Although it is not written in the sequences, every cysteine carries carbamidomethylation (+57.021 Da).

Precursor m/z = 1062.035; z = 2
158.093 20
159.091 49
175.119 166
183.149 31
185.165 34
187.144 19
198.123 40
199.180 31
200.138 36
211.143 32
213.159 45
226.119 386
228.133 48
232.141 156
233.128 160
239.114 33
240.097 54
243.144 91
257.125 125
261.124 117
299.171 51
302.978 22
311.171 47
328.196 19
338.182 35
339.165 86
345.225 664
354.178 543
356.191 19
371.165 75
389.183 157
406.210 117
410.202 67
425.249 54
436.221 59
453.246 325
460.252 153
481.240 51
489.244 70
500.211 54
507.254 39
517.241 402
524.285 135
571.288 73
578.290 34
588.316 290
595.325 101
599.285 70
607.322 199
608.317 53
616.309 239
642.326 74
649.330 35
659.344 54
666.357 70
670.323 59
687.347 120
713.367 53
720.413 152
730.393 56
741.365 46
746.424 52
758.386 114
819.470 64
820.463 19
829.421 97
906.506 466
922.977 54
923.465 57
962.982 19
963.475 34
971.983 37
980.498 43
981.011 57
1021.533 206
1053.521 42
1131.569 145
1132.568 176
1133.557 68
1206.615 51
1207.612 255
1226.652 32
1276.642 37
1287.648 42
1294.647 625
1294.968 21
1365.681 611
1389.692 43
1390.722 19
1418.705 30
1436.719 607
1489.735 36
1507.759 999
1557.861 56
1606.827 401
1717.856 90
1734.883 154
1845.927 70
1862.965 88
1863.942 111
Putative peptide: YPQQVAAASWDSVIFDIGR
Confidence in the match: 99%
Modifications: none
Molecular formula: C97H143N25O29
Calculated mass: 2122.0484 Da
Explained intensity: 80%
Bonds covered: 17 of 18
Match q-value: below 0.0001
Protein match: Proteasome accessory factor PafA2 (FRAAL2870, Q0RLU0)
Protein positions: 434-452
Marked peaks: y1-NH3 at 158.093; imm W at 159.091; y1 at 175.119; VI-CO internal at 185.165; PQ-CO internal at 198.123; QV-CO internal at 200.138; VI internal at 213.159; PQ internal at 226.119; QV internal at 228.133; y2 at 232.141; a2 at 233.128; QQ internal at 257.125; b2 at 261.124; QVA internal at 299.171; y3-NH3 at 328.196; y3 at 345.225; PQQ internal at 354.178; QQV internal at 356.191; b3 at 389.183; PQQV internal at 453.246; y4 at 460.252; a4 at 489.244; b4-NH3 at 500.211; b4 at 517.241; PQQVA internal at 524.285; a5 at 588.316; PQQVAA internal at 595.325; b5-NH3 at 599.285; y5 at 607.322; b5 at 616.309; b6-NH3 at 670.323; b6 at 687.347; a7 at 730.393; b7-NH3 at 741.365; b7 at 758.386; y7 at 819.470; b8 at 829.421; y8 at 906.506; y17-H2O²⁺ at 922.977; y17-NH3²⁺ at 923.465; y18-NH3²⁺ at 971.983; y18²⁺ at 980.498; y9 at 1021.533; parent-NH3²⁺ at 1053.521; y10 at 1207.612; y11-H2O at 1276.642; y11 at 1294.647; y12 at 1365.681; y13-H2O at 1418.705; y13 at 1436.719; y14-H2O at 1489.735; y14 at 1507.759; y15 at 1606.827; y16-NH3 at 1717.856; y16 at 1734.883; y17-NH3 at 1845.927

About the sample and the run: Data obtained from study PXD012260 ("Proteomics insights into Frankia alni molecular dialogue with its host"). The sample comes from Frankia alni ACN14a. The sample: strain: ACN14a. Protease: trypsin. Mass spectrometer: Q Exactive.